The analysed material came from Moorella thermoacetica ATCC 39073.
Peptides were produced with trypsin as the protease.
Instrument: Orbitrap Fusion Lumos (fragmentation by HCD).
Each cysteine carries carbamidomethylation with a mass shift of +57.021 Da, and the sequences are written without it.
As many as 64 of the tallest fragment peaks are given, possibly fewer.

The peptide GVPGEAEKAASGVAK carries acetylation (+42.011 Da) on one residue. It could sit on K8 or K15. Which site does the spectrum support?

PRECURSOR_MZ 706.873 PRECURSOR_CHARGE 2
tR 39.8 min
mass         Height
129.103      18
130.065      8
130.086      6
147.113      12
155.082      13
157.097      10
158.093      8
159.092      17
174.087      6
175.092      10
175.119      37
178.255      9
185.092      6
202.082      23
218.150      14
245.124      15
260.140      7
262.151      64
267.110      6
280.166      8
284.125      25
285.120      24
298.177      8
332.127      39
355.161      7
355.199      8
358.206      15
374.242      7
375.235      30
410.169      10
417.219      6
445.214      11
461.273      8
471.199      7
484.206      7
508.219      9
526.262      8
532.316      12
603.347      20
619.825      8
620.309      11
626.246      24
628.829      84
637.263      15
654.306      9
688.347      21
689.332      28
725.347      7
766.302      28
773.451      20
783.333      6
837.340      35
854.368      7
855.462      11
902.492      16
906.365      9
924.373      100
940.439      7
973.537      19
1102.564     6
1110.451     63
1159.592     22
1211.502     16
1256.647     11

The modification must be on K8, not on K15, to fit y2 at 218.150, y6 at 532.316 and y7 at 603.347. The site is K8, that is, GVPGEAEK(+42.01)AASGVAK.

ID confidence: strong, 90%
Identified fragments:
129.103	a2
130.086	y1-NH3
147.113	y1
157.097	b2
218.150	y2
284.125	int PGE
355.161	int PGEA
374.242	y4
461.273	y5
484.206	int PGEAE
532.316	y6
603.347	y7
619.825	y13-H2O++
620.309	y13-NH3++
628.829	y13++
654.306	int PGEAEK(+42.01)
773.451	y8
902.492	y9
973.537	y10
1102.564	y11
1159.592	y12
1256.647	y13